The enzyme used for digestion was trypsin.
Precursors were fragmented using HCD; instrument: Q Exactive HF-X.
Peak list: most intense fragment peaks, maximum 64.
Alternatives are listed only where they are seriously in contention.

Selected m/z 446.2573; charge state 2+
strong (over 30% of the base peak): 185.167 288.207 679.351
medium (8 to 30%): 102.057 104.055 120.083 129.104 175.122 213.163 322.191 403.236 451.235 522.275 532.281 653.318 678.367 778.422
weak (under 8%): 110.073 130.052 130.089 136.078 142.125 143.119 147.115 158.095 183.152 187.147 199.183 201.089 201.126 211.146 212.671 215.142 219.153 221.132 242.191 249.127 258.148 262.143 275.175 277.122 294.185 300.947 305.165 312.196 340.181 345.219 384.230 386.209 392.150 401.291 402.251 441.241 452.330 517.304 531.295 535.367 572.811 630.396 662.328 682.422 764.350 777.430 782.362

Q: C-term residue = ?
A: It is arginine (R).

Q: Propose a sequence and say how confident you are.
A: LVFEN(deam)LR
Conf.: confident, 99%

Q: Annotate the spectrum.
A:
a2: 185.167
y5: 679.351
y2: 288.207
immonium F: 120.083
b2: 213.163
y1: 175.122
y3: 403.236
y6: 778.422
y4: 532.281
immonium E: 102.057
internal-FE-28: 249.127
internal-FE: 277.122
y1-17: 158.095
y5^2: 340.181
internal-FEN(deam): 392.150
y3-17: 386.209
y5-17: 662.328

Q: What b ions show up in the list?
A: b2.

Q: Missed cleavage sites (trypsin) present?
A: The peptide contains none.